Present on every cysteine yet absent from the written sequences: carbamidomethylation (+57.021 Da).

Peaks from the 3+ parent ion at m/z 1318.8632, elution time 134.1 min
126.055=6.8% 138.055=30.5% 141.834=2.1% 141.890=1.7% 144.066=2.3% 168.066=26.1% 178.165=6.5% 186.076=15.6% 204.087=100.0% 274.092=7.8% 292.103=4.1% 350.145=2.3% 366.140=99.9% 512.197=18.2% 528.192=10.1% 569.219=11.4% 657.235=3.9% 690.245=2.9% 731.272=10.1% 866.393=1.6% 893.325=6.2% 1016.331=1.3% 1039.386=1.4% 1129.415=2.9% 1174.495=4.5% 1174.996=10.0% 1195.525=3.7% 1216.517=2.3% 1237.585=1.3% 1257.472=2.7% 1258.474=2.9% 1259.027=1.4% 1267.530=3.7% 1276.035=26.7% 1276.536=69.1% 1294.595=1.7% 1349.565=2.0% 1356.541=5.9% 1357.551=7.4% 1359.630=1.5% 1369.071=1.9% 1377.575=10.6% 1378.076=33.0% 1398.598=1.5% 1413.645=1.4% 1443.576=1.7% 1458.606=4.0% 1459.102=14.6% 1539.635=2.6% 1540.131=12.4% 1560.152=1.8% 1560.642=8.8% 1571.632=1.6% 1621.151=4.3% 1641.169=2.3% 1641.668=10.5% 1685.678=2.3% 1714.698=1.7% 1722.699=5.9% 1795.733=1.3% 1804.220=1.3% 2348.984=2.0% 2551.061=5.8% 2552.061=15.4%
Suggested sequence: DEGDYFCELQVSGANPMSSNK plus an N-glycan near 1607 Da; its composition is open, 90%
Fragment assignments: {"138.055": "HexNAc fragment oxonium", "144.066": "HexNAc fragment oxonium", "168.066": "HexNAc-2H2O oxonium", "186.076": "HexNAc-H2O oxonium", "204.087": "HexNAc oxonium", "366.140": "HexHexNAc oxonium", "512.197": "HexHexNAcFuc oxonium", "528.192": "Hex2HexNAc oxonium", "1016.331": "b8", "1129.415": "b9", "1174.495": "Y0^2+", "1174.996": "Y0^2+ M+1", "1257.472": "b10", "1258.474": "b10 M+1", "1276.035": "Y1^2+", "1276.536": "Y1^2+ M+1", "1356.541": "b11", "1357.551": "b11 M+1", "1377.575": "Y2^2+", "1378.076": "Y2^2+ M+1", "1443.576": "b12", "1458.606": "Y3^2+", "1539.635": "Y4^2+", "1571.632": "b14", "1685.678": "b15", "2551.061": "Y1", "2552.061": "Y1 M+1"}

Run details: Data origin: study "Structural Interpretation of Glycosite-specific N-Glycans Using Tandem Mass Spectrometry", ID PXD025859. Recorded for this sample: organism: Mus musculus; material: brain; treatment: untreated; extract: C18 desalting, MAX then HILIC glycopeptide enrichment. Digestion: trypsin. The measurements used Orbitrap Fusion Lumos as the mass spectrometer and HCD for fragmentation.